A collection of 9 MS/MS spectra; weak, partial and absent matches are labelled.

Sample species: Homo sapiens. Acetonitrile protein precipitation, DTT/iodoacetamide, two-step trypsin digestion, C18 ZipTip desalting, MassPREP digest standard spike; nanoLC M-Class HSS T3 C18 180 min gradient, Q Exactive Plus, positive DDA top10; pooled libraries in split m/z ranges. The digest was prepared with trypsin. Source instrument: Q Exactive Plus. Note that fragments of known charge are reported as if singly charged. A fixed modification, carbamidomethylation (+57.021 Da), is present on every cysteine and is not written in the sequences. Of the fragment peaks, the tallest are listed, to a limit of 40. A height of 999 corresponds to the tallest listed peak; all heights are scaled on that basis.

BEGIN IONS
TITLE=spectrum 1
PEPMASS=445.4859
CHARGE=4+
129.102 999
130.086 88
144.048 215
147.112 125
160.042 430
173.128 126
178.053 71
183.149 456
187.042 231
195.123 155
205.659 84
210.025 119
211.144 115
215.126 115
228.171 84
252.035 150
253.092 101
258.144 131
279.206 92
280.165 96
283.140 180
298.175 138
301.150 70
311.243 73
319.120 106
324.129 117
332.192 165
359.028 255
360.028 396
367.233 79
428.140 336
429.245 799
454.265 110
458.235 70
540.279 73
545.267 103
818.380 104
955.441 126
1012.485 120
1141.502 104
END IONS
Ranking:
#1 VKPISLADHCTQPGQK - fairly high
Chemical formula: C76H127N23O24S | Calculated monoisotopic mass: 1777.9145 Da | Matched intensity: 47% | Source protein: Kallikrein-8 (KLK8, O60259)
Interpreted peaks: 129.102 y1-H2O, 429.245 y4, 283.140 internal QPG, 332.192 y3, 298.175 internal PIS, 258.144 y2-NH3, 955.441 y8, 147.112 y1, 324.129 internal ADH, 215.126 y4++, 211.144 b2-NH3, 818.380 y7, 1141.502 y10, 280.165 internal PIS-H2O, 130.086 y1-NH3, 228.171 b2, 540.279 y5-NH3

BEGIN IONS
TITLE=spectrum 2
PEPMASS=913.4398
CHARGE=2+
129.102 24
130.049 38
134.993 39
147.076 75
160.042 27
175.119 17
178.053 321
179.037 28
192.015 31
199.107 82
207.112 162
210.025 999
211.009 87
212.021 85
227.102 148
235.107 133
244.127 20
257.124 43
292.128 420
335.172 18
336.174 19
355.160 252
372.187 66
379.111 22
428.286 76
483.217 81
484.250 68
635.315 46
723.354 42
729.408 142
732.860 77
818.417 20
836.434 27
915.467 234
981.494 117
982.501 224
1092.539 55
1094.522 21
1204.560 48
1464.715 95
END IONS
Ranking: no reliable match

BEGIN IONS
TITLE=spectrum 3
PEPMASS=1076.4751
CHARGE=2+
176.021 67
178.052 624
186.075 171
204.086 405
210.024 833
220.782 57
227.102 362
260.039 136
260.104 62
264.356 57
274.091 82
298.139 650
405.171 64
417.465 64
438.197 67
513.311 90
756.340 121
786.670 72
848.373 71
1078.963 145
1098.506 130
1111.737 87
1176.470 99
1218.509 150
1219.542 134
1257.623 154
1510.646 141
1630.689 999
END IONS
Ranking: unassigned

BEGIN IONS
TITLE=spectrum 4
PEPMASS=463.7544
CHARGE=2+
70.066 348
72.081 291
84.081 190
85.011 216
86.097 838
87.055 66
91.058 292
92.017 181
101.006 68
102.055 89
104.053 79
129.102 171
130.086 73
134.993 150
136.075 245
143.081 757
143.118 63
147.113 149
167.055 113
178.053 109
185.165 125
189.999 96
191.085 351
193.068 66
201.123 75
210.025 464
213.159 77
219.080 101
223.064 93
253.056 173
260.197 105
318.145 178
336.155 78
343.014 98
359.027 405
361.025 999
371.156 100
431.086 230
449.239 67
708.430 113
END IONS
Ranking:
#1 SMATYILK - very low
Interpreted peaks: 86.097 Imm-L/I, 191.085 a2, 136.075 Imm-Y, 84.081 Imm-K-NH3, 318.145 internal ATY-H2O, 129.102 y1-H2O, 147.113 y1, 708.430 y6, 260.197 y2, 219.080 b2, 104.053 Imm-M, 336.155 internal ATY, 130.086 y1-NH3, 449.239 internal ATYI

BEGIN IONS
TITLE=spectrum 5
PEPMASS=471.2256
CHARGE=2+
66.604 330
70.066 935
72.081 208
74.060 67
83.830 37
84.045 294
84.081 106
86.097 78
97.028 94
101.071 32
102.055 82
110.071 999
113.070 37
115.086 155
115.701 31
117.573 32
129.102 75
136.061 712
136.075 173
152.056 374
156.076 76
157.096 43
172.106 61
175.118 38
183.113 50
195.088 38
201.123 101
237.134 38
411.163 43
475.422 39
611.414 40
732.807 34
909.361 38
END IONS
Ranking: not identified

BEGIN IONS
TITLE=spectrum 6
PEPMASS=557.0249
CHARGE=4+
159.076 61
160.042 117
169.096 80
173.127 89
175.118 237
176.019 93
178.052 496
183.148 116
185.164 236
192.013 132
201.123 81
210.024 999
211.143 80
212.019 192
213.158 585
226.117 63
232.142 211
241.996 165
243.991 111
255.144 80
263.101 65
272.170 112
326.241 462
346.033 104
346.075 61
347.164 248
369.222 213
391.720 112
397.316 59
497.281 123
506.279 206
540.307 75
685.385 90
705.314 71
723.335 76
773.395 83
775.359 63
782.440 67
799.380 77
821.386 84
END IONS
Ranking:
#1 KDYQTSPLLETQAEDHPPR - fairly high
Chemical formula: C96H149N27O34 | Calculated monoisotopic mass: 2224.0760 Da | Matched intensity: 16% | Source protein: Scinderin (SCIN, Q9Y6U3)
Interpreted peaks: 175.118 y1, 369.222 y3, 506.279 y4, 272.170 y2, 821.386 y7, 255.144 y2-NH3, 705.314 b6-H2O, 226.117 b2-H2O

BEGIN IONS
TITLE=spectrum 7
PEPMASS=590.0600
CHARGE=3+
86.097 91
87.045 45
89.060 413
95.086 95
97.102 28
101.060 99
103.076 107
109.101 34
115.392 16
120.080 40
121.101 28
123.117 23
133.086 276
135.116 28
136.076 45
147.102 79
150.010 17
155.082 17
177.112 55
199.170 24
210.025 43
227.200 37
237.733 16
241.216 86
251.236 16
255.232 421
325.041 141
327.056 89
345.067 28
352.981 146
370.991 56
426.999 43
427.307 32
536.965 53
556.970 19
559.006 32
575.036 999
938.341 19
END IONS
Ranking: none found

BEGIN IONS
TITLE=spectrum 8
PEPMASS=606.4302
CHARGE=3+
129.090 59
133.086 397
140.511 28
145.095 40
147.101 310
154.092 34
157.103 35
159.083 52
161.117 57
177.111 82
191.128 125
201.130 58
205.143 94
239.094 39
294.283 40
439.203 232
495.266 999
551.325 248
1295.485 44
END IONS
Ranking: none found

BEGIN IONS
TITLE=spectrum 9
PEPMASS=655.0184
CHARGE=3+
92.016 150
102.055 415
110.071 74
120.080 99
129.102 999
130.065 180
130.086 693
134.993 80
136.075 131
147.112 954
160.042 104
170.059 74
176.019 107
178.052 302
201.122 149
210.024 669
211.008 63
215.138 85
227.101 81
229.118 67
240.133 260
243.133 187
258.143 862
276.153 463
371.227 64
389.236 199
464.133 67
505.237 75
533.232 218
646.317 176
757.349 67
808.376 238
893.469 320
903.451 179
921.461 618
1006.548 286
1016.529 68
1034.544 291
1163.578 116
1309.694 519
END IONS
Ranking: not identified